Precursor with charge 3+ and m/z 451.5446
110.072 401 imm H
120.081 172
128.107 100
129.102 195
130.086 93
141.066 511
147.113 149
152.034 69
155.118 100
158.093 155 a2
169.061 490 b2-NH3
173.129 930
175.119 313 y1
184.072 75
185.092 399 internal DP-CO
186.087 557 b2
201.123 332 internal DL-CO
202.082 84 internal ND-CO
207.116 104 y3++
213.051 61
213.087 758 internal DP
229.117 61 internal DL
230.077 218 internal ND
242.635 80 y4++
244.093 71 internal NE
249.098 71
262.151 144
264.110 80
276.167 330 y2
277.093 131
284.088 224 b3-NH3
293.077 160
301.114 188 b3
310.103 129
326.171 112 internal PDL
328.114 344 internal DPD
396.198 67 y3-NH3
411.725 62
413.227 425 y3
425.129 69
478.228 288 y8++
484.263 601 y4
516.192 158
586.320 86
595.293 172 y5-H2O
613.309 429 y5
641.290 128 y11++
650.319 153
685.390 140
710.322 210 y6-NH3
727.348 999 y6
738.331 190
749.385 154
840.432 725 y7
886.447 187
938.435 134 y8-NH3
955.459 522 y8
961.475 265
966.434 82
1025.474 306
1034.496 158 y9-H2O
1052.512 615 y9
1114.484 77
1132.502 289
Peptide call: ANDPDLNEAHTR
Confidence: 99%
Alternative assignments: none close
Modified residues: none; Formula: C54H85N19O22; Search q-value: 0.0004; Precursor neutral mass: 1351.612 Da

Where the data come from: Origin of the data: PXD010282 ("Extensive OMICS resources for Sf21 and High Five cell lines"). The study covers Spodoptera frugiperda and Trichoplusia ni. Digestion enzyme: trypsin. The software merged each recognised isotope cluster into one peak at charge 1.